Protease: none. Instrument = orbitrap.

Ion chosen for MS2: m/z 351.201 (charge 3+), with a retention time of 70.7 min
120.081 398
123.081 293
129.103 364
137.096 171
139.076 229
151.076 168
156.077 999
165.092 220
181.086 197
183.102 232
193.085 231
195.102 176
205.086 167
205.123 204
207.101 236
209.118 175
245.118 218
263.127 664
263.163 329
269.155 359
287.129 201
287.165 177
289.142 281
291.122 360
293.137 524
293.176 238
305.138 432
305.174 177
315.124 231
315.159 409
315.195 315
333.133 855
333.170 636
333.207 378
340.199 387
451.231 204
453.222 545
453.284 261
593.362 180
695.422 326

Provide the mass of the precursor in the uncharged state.
Multiplying (m/z − 1.00728) by 3 gives a neutral mass of 1050.581 Da.

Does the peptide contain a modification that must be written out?
No, there is none to report.

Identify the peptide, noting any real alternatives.
NEINKLLAH - strong

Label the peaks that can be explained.
* 156.077 = y1
* 340.199 = y3
* 453.284 = y4
* 695.422 = y6

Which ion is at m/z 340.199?
m/z 340.199 is labelled y3, which refers to the last 3 residues (LAH), charge 1+.

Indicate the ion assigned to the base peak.
The ion at m/z 156.077 is y1, corresponding to the last residue (H), charge 1+.